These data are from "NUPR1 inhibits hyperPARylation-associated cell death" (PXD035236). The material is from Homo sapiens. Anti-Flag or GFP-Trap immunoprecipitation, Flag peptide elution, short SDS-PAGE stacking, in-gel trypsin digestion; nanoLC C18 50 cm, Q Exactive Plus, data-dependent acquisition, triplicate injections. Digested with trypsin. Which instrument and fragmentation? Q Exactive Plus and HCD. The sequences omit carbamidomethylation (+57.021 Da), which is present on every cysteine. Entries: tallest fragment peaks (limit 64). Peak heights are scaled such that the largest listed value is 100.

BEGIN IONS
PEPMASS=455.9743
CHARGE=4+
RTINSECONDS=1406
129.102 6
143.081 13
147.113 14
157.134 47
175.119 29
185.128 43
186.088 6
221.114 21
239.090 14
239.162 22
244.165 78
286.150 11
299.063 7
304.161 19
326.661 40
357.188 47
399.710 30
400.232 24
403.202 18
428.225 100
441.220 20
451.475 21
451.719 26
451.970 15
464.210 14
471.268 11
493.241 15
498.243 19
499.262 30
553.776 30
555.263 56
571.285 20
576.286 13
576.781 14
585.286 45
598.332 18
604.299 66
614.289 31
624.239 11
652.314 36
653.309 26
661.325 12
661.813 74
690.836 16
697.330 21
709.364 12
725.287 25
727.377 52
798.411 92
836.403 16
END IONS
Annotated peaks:
175.119: y1
304.161: y2
441.220: y3
221.114: y3 2+
498.243: y4
555.263: y5
652.314: y6
326.661: y6 2+
836.403: y8
553.776: y10 2+
604.299: y11 2+
403.202: y11 3+
661.813: y12 2+
697.330: y13 2+
286.150: b2
357.188: b3
428.225: b4
499.262: b5
614.289: b6
493.241: b9 2+
585.286: b11 2+
690.836: b14 2+
576.286: b11-H2O 2+
400.232: a4
471.268: a5
451.475: p-H2O 4+
451.719: p-NH3 4+
143.081: internal AA
451.970: p-NH3 4+ isotope
Candidate sequences:
* REAAAN(+0.98)TNRPSPGGHER (99%)
Formula: C72H117N29O27
Error: +0.4 ppm
Cleavages seen: 13 of 16
Protein's organism: Homo sapiens
Measured neutral mass: 1819.868 Da
Residues the ladder does not order: R1-E2, N8-R9, P10-S11